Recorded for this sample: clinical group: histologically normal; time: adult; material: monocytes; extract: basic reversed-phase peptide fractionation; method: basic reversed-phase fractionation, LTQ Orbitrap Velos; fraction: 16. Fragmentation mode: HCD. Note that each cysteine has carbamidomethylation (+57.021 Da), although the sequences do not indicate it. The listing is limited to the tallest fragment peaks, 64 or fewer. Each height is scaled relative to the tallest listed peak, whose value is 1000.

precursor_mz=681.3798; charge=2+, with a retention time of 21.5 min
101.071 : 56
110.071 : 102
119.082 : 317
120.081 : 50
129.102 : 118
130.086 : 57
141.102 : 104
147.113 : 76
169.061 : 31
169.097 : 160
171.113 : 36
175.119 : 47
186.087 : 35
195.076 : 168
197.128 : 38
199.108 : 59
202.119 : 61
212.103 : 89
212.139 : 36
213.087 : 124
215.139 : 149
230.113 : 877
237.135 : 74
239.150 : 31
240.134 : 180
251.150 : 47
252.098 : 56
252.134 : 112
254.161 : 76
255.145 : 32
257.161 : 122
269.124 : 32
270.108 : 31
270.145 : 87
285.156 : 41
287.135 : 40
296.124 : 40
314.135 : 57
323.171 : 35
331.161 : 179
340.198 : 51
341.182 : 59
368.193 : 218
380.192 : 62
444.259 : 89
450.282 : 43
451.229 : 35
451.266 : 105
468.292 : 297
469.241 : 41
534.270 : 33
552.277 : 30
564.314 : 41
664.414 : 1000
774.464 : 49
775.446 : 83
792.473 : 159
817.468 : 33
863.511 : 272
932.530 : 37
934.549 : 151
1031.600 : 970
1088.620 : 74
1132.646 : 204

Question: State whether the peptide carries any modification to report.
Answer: No, none to report.

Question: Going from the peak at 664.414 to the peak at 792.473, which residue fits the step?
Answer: For a gap of 128.059, the match is glutamine (Q), with residue mass 128.059.

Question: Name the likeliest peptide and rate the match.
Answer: TQTPAAQPVPRPV
Match confidence: 99%

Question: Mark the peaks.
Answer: 101.071 -> imm(Q), 141.102 -> internal PA-CO, 169.097 -> internal PA, 171.113 -> internal TP-CO, 197.128 -> y(2)-H2O+, 199.108 -> internal TP, 202.119 -> a(2)+, 212.103 -> b(2)-H2O+, 213.087 -> b(2)-NH3+, 215.139 -> y(2)+, 230.113 -> b(2)+, 240.134 -> internal PAA, 252.134 -> internal TPA-H2O, 254.161 -> internal PR, 270.145 -> internal TPA, 314.135 -> b(3)-NH3+, 331.161 -> b(3)+, 341.182 -> internal TPAA, 368.193 -> internal PAAQ, 450.282 -> y(4)-H2O+, 451.266 -> y(4)-NH3+, 468.292 -> y(4)+, 552.277 -> b(6)-H2O+, 564.314 -> internal PAAQPV, 664.414 -> y(6)+, 775.446 -> y(7)-NH3+, 792.473 -> y(7)+, 863.511 -> y(8)+, 934.549 -> y(9)+, 1031.600 -> y(10)+, 1132.646 -> y(11)+

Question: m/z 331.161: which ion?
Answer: m/z 331.161: b(3)+, the first 3 residues (TQT), charge 1+.